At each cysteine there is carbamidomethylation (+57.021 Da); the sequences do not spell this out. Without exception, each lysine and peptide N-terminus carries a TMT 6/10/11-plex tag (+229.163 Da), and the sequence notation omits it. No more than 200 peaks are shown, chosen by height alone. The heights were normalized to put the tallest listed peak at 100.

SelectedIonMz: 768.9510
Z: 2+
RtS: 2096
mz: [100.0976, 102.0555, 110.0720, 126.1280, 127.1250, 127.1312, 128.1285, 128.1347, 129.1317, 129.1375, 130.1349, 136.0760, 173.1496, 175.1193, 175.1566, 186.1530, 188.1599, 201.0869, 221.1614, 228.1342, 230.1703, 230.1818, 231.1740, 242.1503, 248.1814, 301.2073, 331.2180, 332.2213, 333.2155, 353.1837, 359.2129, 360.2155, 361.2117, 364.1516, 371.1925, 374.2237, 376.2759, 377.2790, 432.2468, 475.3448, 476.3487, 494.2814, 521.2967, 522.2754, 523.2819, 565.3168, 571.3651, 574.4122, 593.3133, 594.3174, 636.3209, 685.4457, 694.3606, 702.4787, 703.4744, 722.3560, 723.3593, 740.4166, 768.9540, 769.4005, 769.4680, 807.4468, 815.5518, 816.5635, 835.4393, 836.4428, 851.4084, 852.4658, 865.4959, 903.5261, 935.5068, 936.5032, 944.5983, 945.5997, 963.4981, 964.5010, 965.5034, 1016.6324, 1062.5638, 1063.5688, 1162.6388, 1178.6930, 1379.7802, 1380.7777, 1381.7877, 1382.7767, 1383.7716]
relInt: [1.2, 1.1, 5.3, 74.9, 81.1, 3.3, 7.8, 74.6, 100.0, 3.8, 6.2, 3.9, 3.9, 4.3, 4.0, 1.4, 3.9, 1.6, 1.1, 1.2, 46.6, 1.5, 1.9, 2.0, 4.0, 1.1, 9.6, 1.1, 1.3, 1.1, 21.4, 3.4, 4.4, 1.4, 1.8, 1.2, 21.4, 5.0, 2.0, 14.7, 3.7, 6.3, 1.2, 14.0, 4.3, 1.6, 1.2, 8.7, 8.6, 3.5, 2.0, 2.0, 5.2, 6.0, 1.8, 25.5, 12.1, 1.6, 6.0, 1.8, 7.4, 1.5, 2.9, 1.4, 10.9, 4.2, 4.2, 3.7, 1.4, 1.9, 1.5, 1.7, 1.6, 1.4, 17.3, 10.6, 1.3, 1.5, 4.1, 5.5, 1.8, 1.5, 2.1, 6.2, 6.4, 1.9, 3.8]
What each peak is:
y1 +K	376.2759
y2 +V	475.3448
y3 +V	574.4122
y5 +LQ	815.5518
y6 +E	944.5983
y8 +YA	1178.6930
b1 +E	359.2129
b2 +Y	522.2754
b3 +A	593.3133
b4 +E	722.3560
b5 +L	835.4393
b6 +Q	963.4981
b7 +V	1062.5638
y4-NH3	685.4457
a1	331.2180
a2	494.2814
a3	565.3168
a4	694.3606
a5	807.4468
a6	935.5068
precursor++	768.9540
internal-AE	201.0869
internal-QV	228.1342
internal-LQ	242.1503
internal-ELQ-H2O	353.1837
internal-YAE	364.1516
internal-ELQ	371.1925
Imm-E	102.0555
Imm-Y	136.0760
whole tag	230.1703
reporter ion	126.1280
reporter ion	127.1250
reporter ion	127.1312
reporter ion	128.1285
reporter ion	128.1347
reporter ion	129.1317
reporter ion	129.1375
reporter ion	130.1349
whole tag isotope	231.1740
a1 isotope	332.2213
b1 isotope	360.2155
y1 isotope	377.2790
y2 isotope	476.3487
b2 isotope	523.2819
b3 isotope	594.3174
b4 isotope	723.3593
b5 isotope	836.4428
a6 isotope	936.5032
y6 isotope	945.5997
b6 isotope	964.5010
b6 2nd isotope	965.5034
Candidate: EYAELQVVK
Certainty: confident, 99%
Alternatives: none found
Modifications: only the fixed ones
Elemental formula: C65[13C]8H119N13[15N]2O20
Precursor error: -5.9 ppm
Share of listed intensity explained: 86%
Bonds covered: 8 of 8
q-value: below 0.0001
Protein: 2',3'-cyclic-nucleotide 3'-phosphodiesterase (cnp, A0AC58J1L0)
Location: 264-272
Taxon: Danio rerio

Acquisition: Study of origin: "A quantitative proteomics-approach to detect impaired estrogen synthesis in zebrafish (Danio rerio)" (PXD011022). Sample species: Danio rerio. Sample conditions: material: testis; time: 21 days exposure. Proteins were cut into peptides with trypsin. Instrument | Q Exactive.